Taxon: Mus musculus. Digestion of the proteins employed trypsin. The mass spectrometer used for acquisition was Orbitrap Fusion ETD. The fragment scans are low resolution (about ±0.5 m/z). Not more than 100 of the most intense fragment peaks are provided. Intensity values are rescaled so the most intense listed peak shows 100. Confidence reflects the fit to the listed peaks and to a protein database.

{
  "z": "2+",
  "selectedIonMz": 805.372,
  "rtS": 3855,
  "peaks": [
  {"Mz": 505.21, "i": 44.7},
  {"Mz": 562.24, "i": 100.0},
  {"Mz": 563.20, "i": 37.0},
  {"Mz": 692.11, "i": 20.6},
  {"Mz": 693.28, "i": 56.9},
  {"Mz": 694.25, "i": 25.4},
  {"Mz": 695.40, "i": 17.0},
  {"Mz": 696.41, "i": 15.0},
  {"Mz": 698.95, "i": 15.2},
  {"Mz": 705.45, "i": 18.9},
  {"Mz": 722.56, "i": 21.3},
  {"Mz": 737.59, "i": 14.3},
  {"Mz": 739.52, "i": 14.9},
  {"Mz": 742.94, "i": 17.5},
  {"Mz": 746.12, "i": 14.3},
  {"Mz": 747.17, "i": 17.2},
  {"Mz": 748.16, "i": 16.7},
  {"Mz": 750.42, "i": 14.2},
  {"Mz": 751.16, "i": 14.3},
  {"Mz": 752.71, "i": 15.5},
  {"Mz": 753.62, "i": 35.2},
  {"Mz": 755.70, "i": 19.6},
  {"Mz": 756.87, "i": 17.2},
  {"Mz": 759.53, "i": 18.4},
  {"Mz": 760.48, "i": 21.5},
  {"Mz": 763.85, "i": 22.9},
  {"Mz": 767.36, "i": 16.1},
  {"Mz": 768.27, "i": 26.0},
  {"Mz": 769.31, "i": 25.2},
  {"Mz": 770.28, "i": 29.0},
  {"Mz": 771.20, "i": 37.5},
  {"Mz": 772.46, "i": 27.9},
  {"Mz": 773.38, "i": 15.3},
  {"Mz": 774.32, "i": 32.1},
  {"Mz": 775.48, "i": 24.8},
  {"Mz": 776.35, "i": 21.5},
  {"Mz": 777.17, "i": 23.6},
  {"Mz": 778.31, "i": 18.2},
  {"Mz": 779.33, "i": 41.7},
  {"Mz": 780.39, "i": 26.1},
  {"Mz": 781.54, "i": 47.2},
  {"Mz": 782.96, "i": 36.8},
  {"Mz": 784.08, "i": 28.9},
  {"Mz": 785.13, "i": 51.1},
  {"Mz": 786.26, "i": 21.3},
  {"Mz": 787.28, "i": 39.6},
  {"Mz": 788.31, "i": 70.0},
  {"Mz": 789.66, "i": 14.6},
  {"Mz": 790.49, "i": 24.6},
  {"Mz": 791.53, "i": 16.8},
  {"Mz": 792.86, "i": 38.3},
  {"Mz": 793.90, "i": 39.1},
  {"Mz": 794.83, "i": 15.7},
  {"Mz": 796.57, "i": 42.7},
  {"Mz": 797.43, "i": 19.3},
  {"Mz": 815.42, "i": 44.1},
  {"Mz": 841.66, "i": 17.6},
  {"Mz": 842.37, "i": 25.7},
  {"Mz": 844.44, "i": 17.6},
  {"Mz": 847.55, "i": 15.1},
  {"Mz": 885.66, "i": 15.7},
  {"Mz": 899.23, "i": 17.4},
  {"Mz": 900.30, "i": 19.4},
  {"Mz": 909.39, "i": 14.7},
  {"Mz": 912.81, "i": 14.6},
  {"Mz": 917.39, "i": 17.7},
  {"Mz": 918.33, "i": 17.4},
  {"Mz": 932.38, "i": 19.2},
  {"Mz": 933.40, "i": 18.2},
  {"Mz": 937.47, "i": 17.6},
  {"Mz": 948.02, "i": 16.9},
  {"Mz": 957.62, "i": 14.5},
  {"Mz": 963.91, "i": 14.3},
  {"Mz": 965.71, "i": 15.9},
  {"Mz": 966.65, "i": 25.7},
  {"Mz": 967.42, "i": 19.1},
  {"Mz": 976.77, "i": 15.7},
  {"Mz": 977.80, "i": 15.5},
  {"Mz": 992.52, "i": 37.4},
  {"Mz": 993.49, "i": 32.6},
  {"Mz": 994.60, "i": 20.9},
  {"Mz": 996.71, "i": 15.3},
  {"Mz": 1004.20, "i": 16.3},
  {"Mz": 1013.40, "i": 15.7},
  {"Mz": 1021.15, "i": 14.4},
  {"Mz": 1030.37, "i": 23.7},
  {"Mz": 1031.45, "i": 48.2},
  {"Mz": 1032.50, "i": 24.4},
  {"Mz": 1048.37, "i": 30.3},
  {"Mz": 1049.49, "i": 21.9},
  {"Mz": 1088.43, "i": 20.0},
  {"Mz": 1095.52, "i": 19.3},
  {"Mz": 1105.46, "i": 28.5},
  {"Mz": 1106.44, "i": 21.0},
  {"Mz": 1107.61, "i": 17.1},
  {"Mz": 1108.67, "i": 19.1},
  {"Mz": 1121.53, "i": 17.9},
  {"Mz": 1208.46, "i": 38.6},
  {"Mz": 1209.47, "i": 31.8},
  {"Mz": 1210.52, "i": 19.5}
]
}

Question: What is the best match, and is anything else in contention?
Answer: NSSLSEWLMGPTC(+57.02)K - secure, 99%

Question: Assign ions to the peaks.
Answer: 505.21 (y4) | 562.24 (y5) | 563.20 (y5 iso1) | 693.28 (y6) | 694.25 (y6 iso1) | 796.57 (prec-H2O++) | 917.39 (b8) | 992.52 (y8) | 1048.37 (b9) | 1049.49 (b9 iso1) | 1088.43 (b10-NH3) | 1105.46 (b10) | 1106.44 (b10 iso1) | 1121.53 (y9) | 1208.46 (y10) | 1209.47 (y10 iso1)

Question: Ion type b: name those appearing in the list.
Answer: b8, b9 and b10.

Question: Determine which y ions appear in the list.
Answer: y4, y5, y6, y8, y9 and y10.

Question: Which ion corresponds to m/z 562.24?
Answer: m/z 562.24 represents y5, namely the last 5 residues (GPTCK), charge 1+.

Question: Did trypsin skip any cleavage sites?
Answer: Missed cleavages: none.